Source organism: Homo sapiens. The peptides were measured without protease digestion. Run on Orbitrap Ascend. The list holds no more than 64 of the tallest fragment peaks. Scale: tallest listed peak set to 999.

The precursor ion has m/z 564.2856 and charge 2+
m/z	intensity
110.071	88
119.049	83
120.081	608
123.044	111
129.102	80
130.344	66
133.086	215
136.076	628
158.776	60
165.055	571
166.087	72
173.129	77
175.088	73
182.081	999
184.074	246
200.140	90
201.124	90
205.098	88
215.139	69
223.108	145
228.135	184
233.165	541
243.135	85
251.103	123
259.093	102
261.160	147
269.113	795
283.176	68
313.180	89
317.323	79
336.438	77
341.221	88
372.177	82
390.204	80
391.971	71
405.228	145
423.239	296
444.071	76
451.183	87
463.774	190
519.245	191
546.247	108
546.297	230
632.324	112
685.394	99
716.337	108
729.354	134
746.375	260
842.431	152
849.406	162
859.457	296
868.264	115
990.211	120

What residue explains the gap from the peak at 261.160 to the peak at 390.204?
The observed gap, 129.044, agrees with the residue mass of glutamate (E), 129.043.

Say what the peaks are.
m/z 182.08: y1
m/z 269.11: y2
m/z 261.16: b2
m/z 390.20: b3
m/z 519.25: b4
m/z 632.32: b5
m/z 746.38: b6
m/z 859.46: b7
m/z 251.10: y2-H2O
m/z 849.41: y7-H2O
m/z 842.43: b7-NH3
m/z 233.17: a2
m/z 173.13: int LS-CO
m/z 200.14: int LN-CO
m/z 201.12: int LS
m/z 215.14: int LE-CO
m/z 228.14: int LN
m/z 243.14: int LE
m/z 259.09: int EE
m/z 341.22: int LNL
m/z 372.18: int LEE
m/z 120.08: immonium F
m/z 136.08: immonium Y

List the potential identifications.
FLEELNLSY (0.99)

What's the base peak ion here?
The peak at m/z 182.081 is y1: the last residue (Y), charge 1+.

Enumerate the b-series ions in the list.
b2, b3, b4, b5, b6 and b7.